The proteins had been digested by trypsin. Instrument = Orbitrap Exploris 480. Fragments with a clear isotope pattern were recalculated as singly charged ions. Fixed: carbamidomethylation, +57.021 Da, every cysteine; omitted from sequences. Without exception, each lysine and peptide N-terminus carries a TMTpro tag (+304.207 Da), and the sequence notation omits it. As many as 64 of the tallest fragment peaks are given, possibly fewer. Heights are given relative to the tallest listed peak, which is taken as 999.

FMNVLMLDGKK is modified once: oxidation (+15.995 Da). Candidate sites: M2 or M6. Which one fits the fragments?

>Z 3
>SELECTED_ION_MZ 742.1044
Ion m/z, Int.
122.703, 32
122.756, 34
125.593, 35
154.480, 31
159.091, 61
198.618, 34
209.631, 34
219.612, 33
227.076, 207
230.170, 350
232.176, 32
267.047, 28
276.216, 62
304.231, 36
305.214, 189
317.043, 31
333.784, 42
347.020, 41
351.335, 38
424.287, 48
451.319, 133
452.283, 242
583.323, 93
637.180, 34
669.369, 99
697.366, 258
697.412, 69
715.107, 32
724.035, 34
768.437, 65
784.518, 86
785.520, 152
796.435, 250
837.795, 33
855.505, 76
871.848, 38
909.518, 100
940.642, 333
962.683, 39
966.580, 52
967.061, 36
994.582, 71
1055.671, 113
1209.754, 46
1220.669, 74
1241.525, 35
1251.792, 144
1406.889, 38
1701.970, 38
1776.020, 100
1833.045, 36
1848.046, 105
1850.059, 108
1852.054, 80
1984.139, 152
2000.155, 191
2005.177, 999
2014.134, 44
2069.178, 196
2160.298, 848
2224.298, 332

For b3 at 697.366, b4 at 796.435 and b5 at 909.518, M6 gives a match and placement on M2 gives none. The position is M6, as in FMNVLM[Oxidation]LDGKK.

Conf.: 99%
Fragment ions:
940.642 y3
2224.298 precursor
697.366 b3
796.435 b4
452.283 b1
305.214 tag ion
1251.792 y6-CH4SO
451.319 y1
1055.671 y4
909.518 b5
669.369 a3
583.323 b2
1220.669 b8-CH4SO
768.437 a4
424.287 a1